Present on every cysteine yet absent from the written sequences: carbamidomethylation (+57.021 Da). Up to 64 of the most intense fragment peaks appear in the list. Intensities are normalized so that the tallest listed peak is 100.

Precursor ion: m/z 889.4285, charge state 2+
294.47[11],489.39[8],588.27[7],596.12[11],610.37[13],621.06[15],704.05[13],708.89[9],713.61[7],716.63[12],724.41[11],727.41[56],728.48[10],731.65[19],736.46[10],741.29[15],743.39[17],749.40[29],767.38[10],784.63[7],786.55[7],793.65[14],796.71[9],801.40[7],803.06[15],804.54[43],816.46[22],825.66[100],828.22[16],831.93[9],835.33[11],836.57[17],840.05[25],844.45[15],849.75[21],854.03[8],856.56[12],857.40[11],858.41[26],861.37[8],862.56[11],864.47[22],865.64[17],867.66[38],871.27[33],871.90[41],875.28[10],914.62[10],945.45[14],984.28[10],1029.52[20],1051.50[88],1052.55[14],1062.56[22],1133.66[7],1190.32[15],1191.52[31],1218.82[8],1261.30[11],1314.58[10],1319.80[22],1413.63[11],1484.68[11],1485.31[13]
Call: VACKEGAVVDSSTSAFK, carrying a sodium ion in place of a proton (+21.982 Da) at an undetermined site (90%)
Observed mass: 1776.842 Da
Ions assigned:
ion	m/z
y7	727.41
y8	864.47
y10	1062.56
y11	1133.66
y12^2+	596.12
y14^2+	724.41
y15^2+	804.54
y16^2+	840.05
b5	588.27
b9	914.62
b10	1051.50
b14	1413.63
b15	1484.68
b16^2+	816.46
y9-H2O	945.45
y7 13C	728.48
b10 13C	1052.55

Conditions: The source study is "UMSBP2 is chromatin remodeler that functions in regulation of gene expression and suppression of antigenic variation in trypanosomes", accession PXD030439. This one is from Trypanosoma brucei. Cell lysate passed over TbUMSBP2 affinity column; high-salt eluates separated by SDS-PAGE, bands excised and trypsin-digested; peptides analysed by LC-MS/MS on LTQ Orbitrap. Sample conditions: material: cell lysate; treatment: affinity pull-down with TbUMSBP2 bait; extract: high-salt eluate, SDS-PAGE gel band, tryptic digest. Protease for the digest: trypsin. Mass spectrometer: LTQ Orbitrap. Fragmentation method: CID. The fragment scans are low resolution (about ±0.5 m/z).